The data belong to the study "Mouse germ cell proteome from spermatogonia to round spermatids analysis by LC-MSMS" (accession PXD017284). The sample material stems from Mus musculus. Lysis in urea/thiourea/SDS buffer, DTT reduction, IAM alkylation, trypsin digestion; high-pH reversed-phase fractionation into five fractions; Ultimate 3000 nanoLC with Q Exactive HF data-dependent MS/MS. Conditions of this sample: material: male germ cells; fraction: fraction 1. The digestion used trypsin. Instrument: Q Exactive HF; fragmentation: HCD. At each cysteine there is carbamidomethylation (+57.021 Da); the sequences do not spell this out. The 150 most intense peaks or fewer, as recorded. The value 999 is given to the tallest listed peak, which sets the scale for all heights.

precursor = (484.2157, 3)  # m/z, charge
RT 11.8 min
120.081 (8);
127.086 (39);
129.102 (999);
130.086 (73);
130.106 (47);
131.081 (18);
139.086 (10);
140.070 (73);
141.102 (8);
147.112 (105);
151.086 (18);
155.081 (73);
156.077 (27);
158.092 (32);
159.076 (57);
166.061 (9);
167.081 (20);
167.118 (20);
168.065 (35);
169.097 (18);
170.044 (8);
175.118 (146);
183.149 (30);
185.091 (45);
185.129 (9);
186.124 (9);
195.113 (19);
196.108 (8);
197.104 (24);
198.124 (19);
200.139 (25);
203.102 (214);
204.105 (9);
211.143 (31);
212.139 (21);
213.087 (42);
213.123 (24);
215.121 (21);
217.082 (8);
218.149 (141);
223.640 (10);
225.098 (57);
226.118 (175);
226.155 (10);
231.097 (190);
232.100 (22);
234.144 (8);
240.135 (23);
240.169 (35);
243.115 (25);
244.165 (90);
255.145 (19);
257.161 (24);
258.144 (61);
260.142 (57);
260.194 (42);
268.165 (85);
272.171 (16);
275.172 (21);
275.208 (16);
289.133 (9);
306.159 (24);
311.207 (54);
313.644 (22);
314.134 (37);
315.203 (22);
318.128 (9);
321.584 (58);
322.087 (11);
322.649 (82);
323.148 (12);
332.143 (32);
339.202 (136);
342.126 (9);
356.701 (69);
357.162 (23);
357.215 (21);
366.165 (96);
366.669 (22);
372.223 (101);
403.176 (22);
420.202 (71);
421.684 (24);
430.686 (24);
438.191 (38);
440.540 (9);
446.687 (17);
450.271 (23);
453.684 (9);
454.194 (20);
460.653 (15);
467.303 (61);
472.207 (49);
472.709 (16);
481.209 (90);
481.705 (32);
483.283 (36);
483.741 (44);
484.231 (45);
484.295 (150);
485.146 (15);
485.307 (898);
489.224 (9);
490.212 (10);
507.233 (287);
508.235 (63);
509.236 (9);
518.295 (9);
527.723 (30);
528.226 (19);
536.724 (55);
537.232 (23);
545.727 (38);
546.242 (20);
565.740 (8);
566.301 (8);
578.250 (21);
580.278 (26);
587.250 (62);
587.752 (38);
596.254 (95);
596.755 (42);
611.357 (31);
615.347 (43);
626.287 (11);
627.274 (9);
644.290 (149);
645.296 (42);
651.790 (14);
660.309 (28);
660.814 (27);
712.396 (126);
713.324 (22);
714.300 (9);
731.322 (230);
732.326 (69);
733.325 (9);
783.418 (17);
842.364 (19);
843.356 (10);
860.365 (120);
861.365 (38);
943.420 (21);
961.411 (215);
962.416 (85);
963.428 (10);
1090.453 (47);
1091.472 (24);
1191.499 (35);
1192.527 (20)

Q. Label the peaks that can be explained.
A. y1 +R = 175.118; y2 +M = 306.159; y3 +N = 420.202; y4 +S = 507.233; y5 +H = 644.290; y5²⁺ = 322.649; y6 +S = 731.322; y6²⁺ = 366.165; y7 +E = 860.365; y7²⁺ = 430.686; y8 +T = 961.411; y8²⁺ = 481.209; y9 +E = 1090.453; y9²⁺ = 545.727; y10 +T = 1191.499; y10²⁺ = 596.254; b2 +MK = 260.142; y1-NH3 = 158.092; y2-NH3 = 289.133; y3-NH3 = 403.176; y4-H2O = 489.224; y5-H2O²⁺ = 313.644; y5-NH3²⁺ = 314.134; y6-NH3 = 714.300; y6-H2O²⁺ = 357.162; y7-H2O²⁺ = 421.684; y8-H2O²⁺ = 472.207; y9-H2O²⁺ = 536.724; y10-H2O²⁺ = 587.250; y11-NH3²⁺ = 651.790; b2-NH3 = 243.115; TES internal = 318.128; TET internal = 332.143; y5²⁺ isotope = 323.148; y6²⁺ isotope = 366.669; y8-H2O²⁺ isotope = 472.709; y4 isotope = 508.235; y4 2nd isotope = 509.236; y10-H2O²⁺ isotope = 587.752; y10²⁺ isotope = 596.755; y5 isotope = 645.296; y6 isotope = 732.326; y6 2nd isotope = 733.325; y7 isotope = 861.365; y8 isotope = 962.416; y8 2nd isotope = 963.428

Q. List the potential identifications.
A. MKTETESHSNMR - confident, 99%